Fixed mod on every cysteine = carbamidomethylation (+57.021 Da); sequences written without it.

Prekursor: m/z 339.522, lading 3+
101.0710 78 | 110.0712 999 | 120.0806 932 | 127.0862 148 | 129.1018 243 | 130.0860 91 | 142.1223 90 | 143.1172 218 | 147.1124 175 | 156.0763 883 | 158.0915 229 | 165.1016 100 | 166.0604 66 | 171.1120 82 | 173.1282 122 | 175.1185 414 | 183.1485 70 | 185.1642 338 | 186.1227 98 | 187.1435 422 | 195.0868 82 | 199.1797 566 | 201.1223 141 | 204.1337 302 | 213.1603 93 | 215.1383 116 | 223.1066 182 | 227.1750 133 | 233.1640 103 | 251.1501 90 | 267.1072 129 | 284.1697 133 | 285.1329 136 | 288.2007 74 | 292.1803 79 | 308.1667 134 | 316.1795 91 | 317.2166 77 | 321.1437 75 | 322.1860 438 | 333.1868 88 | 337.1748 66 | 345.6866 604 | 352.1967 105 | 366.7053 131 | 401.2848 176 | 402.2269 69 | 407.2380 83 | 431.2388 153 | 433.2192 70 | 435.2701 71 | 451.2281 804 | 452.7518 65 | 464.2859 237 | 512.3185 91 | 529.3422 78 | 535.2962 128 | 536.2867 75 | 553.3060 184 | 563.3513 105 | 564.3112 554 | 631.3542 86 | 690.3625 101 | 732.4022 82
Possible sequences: {"NAVTSIFHK": "99%"}
PTMs: none; Chemical formula: C46H73N13O13; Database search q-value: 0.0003
Fragment annotation: 110.0712 = H immonium; 120.0806 = F immonium; 129.1018 = y1-H2O; 158.0915 = a2; 147.1124 = y1; 431.2388 = y3; 284.1697 = y2; 366.7053 = y6^2; 316.1795 = y5^2; 130.0860 = y1-NH3; 631.3542 = y5; 407.2380 = y7-H2O^2; 732.4022 = y6

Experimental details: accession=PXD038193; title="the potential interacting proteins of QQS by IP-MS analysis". The sample was taken from Arabidopsis thaliana. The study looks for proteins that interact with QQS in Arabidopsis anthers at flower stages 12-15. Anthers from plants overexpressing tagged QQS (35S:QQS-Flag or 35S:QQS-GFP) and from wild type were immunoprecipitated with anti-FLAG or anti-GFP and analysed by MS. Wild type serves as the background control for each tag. The sample: material: anthers; time: flower stage 12-15; genotype: QQS overexpression (35S:QQS-Flag); extract: anti-FLAG immunoprecipitation. enzyme=trypsin. These are HCD spectra acquired on LTQ.